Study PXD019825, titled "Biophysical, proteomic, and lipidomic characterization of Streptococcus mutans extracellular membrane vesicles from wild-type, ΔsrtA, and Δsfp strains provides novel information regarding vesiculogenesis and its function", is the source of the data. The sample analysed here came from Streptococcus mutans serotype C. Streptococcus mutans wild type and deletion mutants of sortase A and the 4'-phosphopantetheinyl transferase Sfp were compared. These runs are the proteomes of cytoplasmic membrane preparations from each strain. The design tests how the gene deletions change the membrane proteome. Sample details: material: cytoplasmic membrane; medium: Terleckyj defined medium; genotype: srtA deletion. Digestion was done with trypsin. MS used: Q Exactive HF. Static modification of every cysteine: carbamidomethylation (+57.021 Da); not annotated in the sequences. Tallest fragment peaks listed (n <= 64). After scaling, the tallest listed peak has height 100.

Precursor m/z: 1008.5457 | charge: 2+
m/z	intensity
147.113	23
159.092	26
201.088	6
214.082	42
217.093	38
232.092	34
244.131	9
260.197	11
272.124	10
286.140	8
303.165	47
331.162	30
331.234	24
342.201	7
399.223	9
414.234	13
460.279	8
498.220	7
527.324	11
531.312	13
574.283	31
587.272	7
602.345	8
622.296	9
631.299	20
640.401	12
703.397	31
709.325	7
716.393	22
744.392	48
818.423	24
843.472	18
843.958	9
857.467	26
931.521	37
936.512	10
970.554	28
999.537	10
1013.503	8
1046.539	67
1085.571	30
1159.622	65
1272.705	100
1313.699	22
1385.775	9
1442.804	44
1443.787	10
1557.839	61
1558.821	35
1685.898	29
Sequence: SSGVKDGIIIDIDTAAEAIK
Reliability: 99%
Modifications: none; Formula: C87H150N22O32; Error: -0.9 ppm; Matched intensity: 82%; Bond coverage: 17 of 19; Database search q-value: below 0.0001; Protein match: Cell division protein FtsA (ftsA, A0AAX1JZP4); Position in protein: 39-58; Measured neutral mass: 2015.077 Da
Explained peaks:
147.113	23	y1
159.092	26	?
201.088	6	int AE
214.082	42	b3-H2O
217.093	38	?
232.092	34	b3
244.131	9	int KD
260.197	11	y2
272.124	10	int AAE
286.140	8	int DGI
303.165	47	a4
331.162	30	b4
331.234	24	y3
342.201	7	int IID
399.223	9	int DGII
414.234	13	int KDGI
460.279	8	y4
498.220	7	?
527.324	11	?
531.312	13	y5
574.283	31	b6
587.272	7	?
602.345	8	y6
622.296	9	?
631.299	20	b7
640.401	12	?
703.397	31	y7
709.325	7	?
716.393	22	a8
744.392	48	b8
818.423	24	y8
843.472	18	y16++
843.958	9	?
857.467	26	b9
931.521	37	y9
936.512	10	?
970.554	28	b10
999.537	10	prec-H2O++
1013.503	8	?
1046.539	67	y10
1085.571	30	b11
1159.622	65	y11
1272.705	100	y12
1313.699	22	b13
1385.775	9	y13
1442.804	44	y14
1443.787	10	?
1557.839	61	y15
1558.821	35	?
1685.898	29	?